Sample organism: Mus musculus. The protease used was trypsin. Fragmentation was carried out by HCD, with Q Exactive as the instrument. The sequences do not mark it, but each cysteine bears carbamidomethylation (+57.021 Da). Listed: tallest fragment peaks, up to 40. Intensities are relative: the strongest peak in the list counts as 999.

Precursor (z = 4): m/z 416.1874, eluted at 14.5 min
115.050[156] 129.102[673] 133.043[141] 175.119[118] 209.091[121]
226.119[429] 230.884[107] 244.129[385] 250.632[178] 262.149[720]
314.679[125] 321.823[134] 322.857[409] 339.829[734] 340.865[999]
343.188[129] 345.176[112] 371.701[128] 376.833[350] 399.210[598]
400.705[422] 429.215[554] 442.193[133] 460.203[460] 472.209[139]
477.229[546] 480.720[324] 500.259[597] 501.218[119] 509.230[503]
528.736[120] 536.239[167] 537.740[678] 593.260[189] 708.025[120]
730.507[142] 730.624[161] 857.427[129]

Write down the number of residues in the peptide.
The peptide is 13 residues long.

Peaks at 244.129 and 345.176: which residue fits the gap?
With a residue mass of 101.048, threonine (T) matches the gap of 101.047.

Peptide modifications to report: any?
Modified: yes (a diglycine remnant of ubiquitin on K9).

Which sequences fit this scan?
DKTDQGCDK[GG]THSR
Conf.: 99%

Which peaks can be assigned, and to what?
133.043 = immonium C(cam); 175.119 = y_1; 226.119 = b_2-H2O; 244.129 = b_2; 250.632 = y_4²⁺; 262.149 = y_2; 345.176 = b_3; 371.701 = y_5²⁺; 399.210 = y_3; 429.215 = y_6²⁺; 442.193 = b_4-H2O; 460.203 = b_4; 500.259 = y_4; 509.230 = y_7²⁺; 528.736 = y_8-H2O²⁺; 537.740 = y_8²⁺; 593.260 = y_9-NH3²⁺; 857.427 = y_6

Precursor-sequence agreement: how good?
With a calculated m/z of 416.1879, the error comes to -1.1 ppm.

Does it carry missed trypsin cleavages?
No cut occurred after K2, so the count is 1.